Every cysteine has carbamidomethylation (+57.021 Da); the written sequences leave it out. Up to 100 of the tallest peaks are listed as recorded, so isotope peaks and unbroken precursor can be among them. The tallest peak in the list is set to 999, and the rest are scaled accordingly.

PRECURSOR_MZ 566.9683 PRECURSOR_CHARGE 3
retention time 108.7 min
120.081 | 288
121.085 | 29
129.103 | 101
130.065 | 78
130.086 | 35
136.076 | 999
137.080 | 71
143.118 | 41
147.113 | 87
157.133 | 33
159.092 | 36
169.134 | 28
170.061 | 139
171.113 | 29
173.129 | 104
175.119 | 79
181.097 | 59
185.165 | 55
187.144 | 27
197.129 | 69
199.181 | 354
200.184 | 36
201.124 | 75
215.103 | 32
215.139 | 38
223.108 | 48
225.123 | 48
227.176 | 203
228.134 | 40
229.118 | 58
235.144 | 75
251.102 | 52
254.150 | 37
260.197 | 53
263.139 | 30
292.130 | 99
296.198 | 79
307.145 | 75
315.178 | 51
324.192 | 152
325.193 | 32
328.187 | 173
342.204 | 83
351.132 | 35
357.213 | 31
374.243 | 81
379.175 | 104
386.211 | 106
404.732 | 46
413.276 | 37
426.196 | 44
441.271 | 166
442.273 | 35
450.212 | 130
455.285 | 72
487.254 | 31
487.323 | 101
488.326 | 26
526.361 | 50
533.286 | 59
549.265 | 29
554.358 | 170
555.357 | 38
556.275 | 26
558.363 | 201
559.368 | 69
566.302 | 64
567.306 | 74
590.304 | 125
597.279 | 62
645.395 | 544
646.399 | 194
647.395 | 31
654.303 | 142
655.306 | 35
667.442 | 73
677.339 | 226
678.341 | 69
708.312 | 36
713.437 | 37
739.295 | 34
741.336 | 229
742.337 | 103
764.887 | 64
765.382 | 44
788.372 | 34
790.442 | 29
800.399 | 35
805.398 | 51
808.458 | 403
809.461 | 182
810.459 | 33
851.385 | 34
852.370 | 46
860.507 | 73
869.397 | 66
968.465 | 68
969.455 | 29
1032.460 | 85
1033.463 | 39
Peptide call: LIVDLIYQSGFAGM(+15.99)R (0.98)
Calculated mass: 1697.8811 Da
Precursor error: +1.2 ppm
Explained intensity: 51%
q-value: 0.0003
Stretches of unproven order: V3-D4, G13-M14
Annotated peaks: 175.119 (y1), 379.175 (y3), 450.212 (y4), 597.279 (y5), 654.303 (y6), 741.336 (y7), 869.397 (y8), 1032.460 (y9), 227.176 (b2), 441.271 (b4), 554.358 (b5), 667.442 (b6), 315.178 (y3-CH4SO), 533.286 (y5-CH4SO), 590.304 (y6-CH4SO), 677.339 (y7-CH4SO), 805.398 (y8-CH4SO), 851.385 (y8-H2O), 852.370 (y8-NH3), 426.196 (y8-H2O++), 968.465 (y9-CH4SO), 199.181 (a2), 413.276 (a4), 526.361 (a5), 292.130 (internal-SGF), 328.187 (internal-IVD), 342.204 (internal-DLI), 120.081 (F immonium), 136.076 (Y immonium), 121.085 (F immonium 13C), 137.080 (Y immonium 13C), 200.184 (a2 13C), 442.273 (b4 13C), 555.357 (b5 13C), 655.306 (y6 13C), 678.341 (y7-CH4SO 13C), 742.337 (y7 13C), 1033.463 (y9 13C)

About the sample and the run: The proteins had been digested by trypsin.